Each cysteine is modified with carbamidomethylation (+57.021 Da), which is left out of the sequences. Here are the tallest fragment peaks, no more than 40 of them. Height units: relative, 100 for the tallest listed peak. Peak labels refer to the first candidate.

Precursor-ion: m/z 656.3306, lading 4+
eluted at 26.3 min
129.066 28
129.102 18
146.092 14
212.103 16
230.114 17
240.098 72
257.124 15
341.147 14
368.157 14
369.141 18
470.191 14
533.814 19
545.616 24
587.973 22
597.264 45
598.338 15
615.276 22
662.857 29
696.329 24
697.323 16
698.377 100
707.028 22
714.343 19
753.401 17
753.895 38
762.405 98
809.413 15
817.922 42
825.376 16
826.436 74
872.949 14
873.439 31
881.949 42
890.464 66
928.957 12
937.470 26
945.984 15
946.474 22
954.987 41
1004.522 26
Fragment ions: 129.102 y1-H2O, 212.103 internal TQ-H2O, 230.114 internal TQ, 240.098 b2-NH3, 257.124 b2, 368.157 b3-H2O, 369.141 b3-NH3, 470.191 b4-NH3, 533.814 y9++, 597.264 b5-H2O, 598.338 y10++, 615.276 b5, 662.857 y11++, 696.329 b6-H2O, 697.323 b6-NH3, 698.377 y12++, 714.343 b6, 753.401 y13-H2O++, 753.895 y13-NH3++, 762.405 y13++, 817.922 y14-NH3++, 825.376 b7-H2O, 826.436 y14++, 881.949 y15-NH3++, 890.464 y15++, 945.984 y16-H2O++, 946.474 y16-NH3++, 954.987 y16++, 1004.522 y17++
Shortlist:
1. QQETQVEQQQAEETRHQRAVAK | 90%
Modifications: none
Formula: C106H176N38O40
Calculated monoisotopic mass: 2621.2906 Da
Error: +1.0 ppm
Share of listed intensity explained: 81%
Bonds covered: 10 of 21
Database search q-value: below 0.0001
From protein: Uncharacterized protein LOC113502290 isoform X1 (LOC113502290, A0A7E5WHH4)
Position in protein: 1695-1716
Organism: Trichoplusia ni
Residues whose order the peaks leave open: E3-Q5, T14-K22

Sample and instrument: The sample was prepared from Trichoplusia ni. Conditions of this sample: strain: High Five cells; material: purified recombinant human UBR4/KCMF1/CALM1 complex with copurified insect proteins; extract: HisTrap affinity and size-exclusion purification. The sample was digested using trypsin. Recorded with HCD fragmentation (instrument: Orbitrap Exploris 480).